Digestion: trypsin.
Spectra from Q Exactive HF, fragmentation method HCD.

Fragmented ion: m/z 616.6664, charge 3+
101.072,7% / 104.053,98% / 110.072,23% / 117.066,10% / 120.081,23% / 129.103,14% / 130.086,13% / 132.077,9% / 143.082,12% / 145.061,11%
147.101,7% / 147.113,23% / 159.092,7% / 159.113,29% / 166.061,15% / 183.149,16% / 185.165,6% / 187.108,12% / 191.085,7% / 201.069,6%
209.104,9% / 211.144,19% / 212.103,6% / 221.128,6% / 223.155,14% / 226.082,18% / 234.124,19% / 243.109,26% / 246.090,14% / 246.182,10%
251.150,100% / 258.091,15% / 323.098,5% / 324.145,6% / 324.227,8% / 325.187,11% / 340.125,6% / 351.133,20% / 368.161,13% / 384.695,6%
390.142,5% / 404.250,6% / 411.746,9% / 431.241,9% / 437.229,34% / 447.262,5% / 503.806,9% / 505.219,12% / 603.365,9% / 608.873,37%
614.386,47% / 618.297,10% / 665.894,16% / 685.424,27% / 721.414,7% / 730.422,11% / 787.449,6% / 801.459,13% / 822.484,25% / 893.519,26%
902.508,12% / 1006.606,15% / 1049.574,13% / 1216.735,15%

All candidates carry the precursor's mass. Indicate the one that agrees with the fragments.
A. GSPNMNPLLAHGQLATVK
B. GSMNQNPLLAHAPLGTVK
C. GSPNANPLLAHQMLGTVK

B, namely GSMNQNPLLAHAPLGTVK.

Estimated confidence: confident, 99%
Explained peaks: 101.072 immonium Q; 104.053 immonium M; 110.072 immonium H; 117.066 a2; 129.103 y1-H2O; 130.086 y1-NH3; 145.061 b2; 147.113 y1; 183.149 internal PL-CO; 209.104 internal AH; 211.144 internal PL; 212.103 internal NP; 243.109 internal NQ; 246.090 internal MN; 246.182 y2; 258.091 b3-H2O; 324.227 internal PLL; 325.187 internal NPL; 390.142 b4; 404.250 y4; 411.746 y8++; 447.262 y9++; 503.806 y10++; 608.873 y12++; 614.386 y6; 665.894 y13++; 685.424 y7; 721.414 y14-NH3++; 822.484 y8; 893.519 y9; 1006.606 y10; 1216.735 y12